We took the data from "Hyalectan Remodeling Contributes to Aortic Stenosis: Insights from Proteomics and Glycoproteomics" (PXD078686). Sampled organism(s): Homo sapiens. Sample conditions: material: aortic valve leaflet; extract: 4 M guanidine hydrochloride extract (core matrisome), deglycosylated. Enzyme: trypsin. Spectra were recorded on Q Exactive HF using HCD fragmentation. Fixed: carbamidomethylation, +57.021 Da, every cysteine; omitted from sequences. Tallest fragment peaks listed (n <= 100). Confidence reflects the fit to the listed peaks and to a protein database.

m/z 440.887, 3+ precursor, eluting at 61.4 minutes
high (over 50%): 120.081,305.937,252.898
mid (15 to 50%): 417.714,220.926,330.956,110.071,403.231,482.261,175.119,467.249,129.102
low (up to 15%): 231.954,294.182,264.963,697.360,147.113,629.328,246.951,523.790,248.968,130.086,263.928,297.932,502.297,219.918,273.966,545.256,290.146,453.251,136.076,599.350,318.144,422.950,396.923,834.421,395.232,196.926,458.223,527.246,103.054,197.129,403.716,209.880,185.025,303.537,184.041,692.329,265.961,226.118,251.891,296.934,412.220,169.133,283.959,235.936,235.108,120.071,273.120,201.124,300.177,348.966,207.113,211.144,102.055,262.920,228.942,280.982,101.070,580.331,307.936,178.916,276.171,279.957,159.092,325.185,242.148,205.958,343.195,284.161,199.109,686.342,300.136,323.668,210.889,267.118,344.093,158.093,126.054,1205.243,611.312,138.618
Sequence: DKVN(deam)SFFSTFK, 99%
PTMs: deamidation on N4; Elemental formula: C62H89N13O19; Calculated monoisotopic mass: 1319.6398 Da; Share of listed intensity explained: 29%; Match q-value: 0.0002; Taxon: Homo sapiens; Observed mass: 1319.639 Da; Order not fixed by the main ion series: D1-V3
Labelled peaks:
147.113 → y1 +K
294.182 → y2 +F
395.232 → y3 +T
482.261 → y4 +S
629.328 → y5 +F
343.195 → b3 +DKV
458.223 → b4 +N(deam)
545.256 → b5 +S
692.329 → b6 +F
129.102 → y1-H2O
130.086 → y1-NH3
276.171 → y2-H2O
611.312 → y5-H2O
226.118 → b2-H2O
325.185 → b3-H2O
527.246 → b5-H2O
120.081 → imm F